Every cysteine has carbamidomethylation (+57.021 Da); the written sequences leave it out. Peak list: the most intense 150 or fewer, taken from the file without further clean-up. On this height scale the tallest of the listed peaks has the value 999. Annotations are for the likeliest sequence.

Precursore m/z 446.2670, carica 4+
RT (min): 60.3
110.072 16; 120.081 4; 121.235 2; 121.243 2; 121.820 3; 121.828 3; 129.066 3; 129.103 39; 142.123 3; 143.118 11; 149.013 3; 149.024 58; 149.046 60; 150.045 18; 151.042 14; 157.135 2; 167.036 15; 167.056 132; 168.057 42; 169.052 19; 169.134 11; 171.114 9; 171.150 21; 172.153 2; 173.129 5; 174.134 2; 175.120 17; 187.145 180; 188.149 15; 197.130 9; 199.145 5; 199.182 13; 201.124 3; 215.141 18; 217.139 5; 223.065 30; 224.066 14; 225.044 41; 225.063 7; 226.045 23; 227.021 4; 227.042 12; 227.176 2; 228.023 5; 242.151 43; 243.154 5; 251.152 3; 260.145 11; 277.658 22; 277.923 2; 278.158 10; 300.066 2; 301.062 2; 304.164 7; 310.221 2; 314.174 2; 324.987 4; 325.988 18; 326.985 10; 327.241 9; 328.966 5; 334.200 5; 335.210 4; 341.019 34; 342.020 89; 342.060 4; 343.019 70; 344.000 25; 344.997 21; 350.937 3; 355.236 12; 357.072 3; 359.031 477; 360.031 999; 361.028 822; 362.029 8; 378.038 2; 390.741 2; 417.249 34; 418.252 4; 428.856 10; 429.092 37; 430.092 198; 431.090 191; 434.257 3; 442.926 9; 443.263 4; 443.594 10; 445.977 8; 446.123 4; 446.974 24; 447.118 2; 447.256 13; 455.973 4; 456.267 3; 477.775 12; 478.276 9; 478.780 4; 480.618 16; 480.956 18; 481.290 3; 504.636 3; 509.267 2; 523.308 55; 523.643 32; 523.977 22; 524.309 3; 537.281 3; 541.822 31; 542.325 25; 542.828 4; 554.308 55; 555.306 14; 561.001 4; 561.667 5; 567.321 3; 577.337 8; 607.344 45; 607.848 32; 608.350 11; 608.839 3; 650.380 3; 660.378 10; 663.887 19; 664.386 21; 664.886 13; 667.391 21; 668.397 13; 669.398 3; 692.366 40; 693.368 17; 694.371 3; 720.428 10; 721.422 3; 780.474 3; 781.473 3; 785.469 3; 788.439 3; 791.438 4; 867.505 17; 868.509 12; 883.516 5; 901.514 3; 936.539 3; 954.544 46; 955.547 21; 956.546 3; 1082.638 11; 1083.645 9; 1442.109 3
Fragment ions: 175.120 y1 +R, 304.164 y2 +E, 417.249 y3 +I, 554.308 y4 +H, 277.658 y4++, 667.391 y5 +I, 334.200 y5++, 780.474 y6 +I, 390.741 y6++, 867.505 y7 +S, 434.257 y7++, 954.544 y8 +S, 477.775 y8++, 1082.638 y9 +K, 541.822 y9++, 607.344 y10++ +M, 663.887 y11++ +I, 442.926 y11+++, 720.428 y12++ +I, 480.618 y12+++, 523.308 y14+++ +GA, 561.001 y15+++ +L, 215.141 b2 +TL, 537.281 y4-NH3, 936.539 y8-H2O, 197.130 b2-H2O, 187.145 a2, 110.072 imm H, 188.149 a2 iso1, 278.158 y4++ iso1, 418.252 y3 iso1, 443.263 y11+++ iso1, 478.276 y8++ iso1, 478.780 y8++ iso2, 480.956 y12+++ iso1, 481.290 y12+++ iso2, 523.643 y14+++ iso1, 523.977 y14+++ iso2, 524.309 y14+++ iso3, 542.325 y9++ iso1, 542.828 y9++ iso2, 607.848 y10++ iso1, 608.350 y10++ iso2, 664.386 y11++ iso1, 664.886 y11++ iso2, 668.397 y5 iso1, 669.398 y5 iso2, 781.473 y6 iso1, 868.509 y7 iso1, 955.547 y8 iso1, 956.546 y8 iso2, 1083.645 y9 iso1
Rank 1: TLGAIIMKSSIIHIER (fairly high)
Matched intensity: 20%
Residues the ladder does not order: G3-A4

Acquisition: Taxonomy: Homo sapiens. Protease: trypsin. Fragmentation by HCD.